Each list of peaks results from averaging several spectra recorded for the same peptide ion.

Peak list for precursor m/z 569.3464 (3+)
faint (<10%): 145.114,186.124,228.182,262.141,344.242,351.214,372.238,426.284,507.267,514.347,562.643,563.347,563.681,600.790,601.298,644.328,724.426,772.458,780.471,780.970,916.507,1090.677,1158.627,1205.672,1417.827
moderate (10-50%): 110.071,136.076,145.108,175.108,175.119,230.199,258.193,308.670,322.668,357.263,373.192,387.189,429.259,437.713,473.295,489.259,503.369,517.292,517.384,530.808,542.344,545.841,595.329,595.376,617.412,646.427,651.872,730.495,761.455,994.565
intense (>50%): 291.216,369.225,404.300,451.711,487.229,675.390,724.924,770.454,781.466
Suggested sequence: (itraq4)-LVC(cam)VGK(itraq4)DELIK(itraq4), probability 0.99
PTMs: an iTRAQ 4-plex tag on the N-terminus, carbamidomethylation on C3, an iTRAQ 4-plex tag on K6 and an iTRAQ 4-plex tag on K11; Formula: C68[13C]9H136N17[15N]3O20S; Monoisotopic mass: 1705.0173 Da; Matched intensity: 40%; Order not shown by the fragments: G5-K6
Peak assignments: 291.216 is y1; 404.300 is y2; 675.390 is y9^2; 724.924 is y10^2; 145.108 is cleaved tag; 530.808 is b7^2; 545.841 is y7^2; 258.193 is b1; 646.427 is y4; 595.329 is b8^2; 595.376 is y8^2; 517.384 is y3; 651.872 is b9^2; 761.455 is y5; 357.263 is b2; 230.199 is a1; 473.295 is b6^2; 517.292 is b3; 1090.677 is y7; 563.681 is parent-18^3+i; 563.347 is parent-18^3

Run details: The sample material stems from Plasmodium falciparum. The technique used to fragment the peptides was HCD.